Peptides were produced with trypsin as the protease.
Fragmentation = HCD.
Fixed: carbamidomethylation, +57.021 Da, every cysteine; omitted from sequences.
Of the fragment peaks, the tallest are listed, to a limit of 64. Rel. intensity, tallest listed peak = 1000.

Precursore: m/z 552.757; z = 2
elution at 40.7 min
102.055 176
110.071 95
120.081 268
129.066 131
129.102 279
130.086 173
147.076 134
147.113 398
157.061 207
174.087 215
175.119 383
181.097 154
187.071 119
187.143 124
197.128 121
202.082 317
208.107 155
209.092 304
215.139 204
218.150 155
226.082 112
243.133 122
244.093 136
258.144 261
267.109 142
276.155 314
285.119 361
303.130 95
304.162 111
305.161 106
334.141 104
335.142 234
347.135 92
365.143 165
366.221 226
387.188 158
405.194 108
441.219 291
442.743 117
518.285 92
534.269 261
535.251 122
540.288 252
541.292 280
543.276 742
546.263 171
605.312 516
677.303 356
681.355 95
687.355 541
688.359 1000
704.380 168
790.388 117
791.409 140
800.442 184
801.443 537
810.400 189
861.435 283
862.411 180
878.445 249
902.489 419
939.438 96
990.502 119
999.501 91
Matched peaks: {"y1 +R": 175.12, "y4 +EQN": 546.26, "y5 +M": 677.30, "y6 +L": 790.39, "b2 +EN": 244.09, "y6-NH3²⁺": 387.19, "b2-H2O": 226.08, "a1": 102.06}
Candidate: ENALMEQNR (90%)
Mods: none | Elemental formula: C43H73N15O17S | Monoisotopic mass: 1103.5030 Da | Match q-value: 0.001 | Residues whose order the peaks leave open: E1-N2, E6-N8
Apparently also in the isolation window: NSTIFVHER [z=2] - b2 202.08, b3 303.13, y2 304.16, y3 441.22, y4 540.29, y5 687.36, y6 800.44